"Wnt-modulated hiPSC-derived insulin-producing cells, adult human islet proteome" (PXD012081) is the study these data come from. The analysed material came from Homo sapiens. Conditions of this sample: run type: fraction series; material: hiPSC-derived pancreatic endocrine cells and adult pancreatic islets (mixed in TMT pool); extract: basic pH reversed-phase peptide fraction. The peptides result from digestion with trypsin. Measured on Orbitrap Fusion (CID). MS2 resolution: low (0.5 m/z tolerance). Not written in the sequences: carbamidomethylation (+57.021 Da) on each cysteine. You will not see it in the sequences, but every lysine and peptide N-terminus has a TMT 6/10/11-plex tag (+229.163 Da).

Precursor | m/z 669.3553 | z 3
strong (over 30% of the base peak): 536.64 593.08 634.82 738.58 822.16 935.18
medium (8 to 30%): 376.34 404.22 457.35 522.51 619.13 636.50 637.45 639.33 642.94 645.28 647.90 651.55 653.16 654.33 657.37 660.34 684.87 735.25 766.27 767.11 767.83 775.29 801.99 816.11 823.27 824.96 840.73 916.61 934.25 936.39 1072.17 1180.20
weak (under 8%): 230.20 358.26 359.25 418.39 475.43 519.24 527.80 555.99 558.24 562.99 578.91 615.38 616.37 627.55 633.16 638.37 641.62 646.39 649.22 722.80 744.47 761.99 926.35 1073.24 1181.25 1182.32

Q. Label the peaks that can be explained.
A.
  404.22 y4
  519.24 y5 +D
  735.25 y7 +SE
  822.16 y8 +S
  935.18 y9 +L
  634.82 y12^2 +PVH
  775.29 y15^2 +PIA
  824.96 y16^2 +V
  457.35 b2 +QV
  738.58 b5 +PIA
  593.08 b9^2
  636.50 b10^2 +S
  744.47 b12^2 +SE
  801.99 b13^2 +D
  766.27 y15-H2O^2
  639.33 a4
  536.64 y10^2 or b8^2
  916.61 b16^2 or b7-H2O
  823.27 y8 isotope

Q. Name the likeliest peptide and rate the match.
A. QVPIAPVHLSSEDGGDR
ID confidence: 0.99

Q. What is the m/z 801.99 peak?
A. The annotation at m/z 801.99 is b13^2, which stands for the first 13 residues (QVPIAPVHLSSED), charge 2+.

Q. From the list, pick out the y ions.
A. y4, y5, y7, y8, y9, y12, y15 and y16.